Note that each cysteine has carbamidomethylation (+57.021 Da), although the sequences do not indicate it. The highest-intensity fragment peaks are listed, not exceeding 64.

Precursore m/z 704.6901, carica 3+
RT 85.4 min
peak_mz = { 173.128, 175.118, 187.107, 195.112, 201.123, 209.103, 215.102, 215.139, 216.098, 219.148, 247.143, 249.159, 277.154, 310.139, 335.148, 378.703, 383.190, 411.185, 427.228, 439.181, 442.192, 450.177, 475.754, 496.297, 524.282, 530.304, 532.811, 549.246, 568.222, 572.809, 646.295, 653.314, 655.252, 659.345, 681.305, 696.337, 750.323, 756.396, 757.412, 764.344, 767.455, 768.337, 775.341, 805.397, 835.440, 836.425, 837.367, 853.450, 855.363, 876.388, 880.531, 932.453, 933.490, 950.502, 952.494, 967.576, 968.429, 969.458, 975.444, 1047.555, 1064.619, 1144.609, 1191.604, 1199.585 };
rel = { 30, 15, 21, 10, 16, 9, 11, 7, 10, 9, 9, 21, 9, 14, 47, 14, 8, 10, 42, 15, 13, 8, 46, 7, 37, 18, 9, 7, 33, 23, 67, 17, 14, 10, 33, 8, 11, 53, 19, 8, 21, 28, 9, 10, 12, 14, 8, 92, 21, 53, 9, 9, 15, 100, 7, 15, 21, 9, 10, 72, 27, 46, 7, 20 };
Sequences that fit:
1. TVSPPDEELPPPPPELQNR (confidence 99%)
PTMs: none | Molecular formula: C93H146N24O32 | Monoisotopic mass: 2111.0535 Da | Error: -2.4 ppm | Bond coverage: 10 of 18 | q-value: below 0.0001 | From protein: DLG1 (MEDL_20733, A0A8S3RHZ5) | Protein positions: 97-115 | Observed mass: 2111.048 Da | Order taken from the database: T1-V2, S3-E8, L16-N18
Peak identities: 173.128 a2 | 175.118 y1 | 187.107 internal VS | 195.112 internal PP | 201.123 b2 | 310.139 internal PPD | 378.703 y6++ | 427.228 y7++ | 439.181 internal PPDE | 475.754 y8++ | 524.282 y9++ | 530.304 y4 | 568.222 internal PPDEE | 572.809 y10++ | 659.345 y5 | 681.305 internal PPDEEL | 756.396 y6 | 835.440 y7-H2O | 836.425 y7-NH3 | 837.367 b8-H2O | 853.450 y7 | 855.363 b8 | 950.502 y8 | 1047.555 y9 | 1144.609 y10
Likely co-fragmented peptide: YIGFSQPTNEVTEPVDCR (3+, m/z 704.66): 277.154 b2 | 335.148 y2 | 450.177 y3 | 549.246 y4 | 646.295 y5 | 696.337 b6 | 775.341 y6 | 876.388 y7

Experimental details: Taxonomy: Mytilus edulis. Conditions of this sample: material: digestive gland mitochondria; extract: phosphoprotein enrichment; treatment: normoxic control. Digested with trypsin. The experiment used Q Exactive as its mass spectrometer.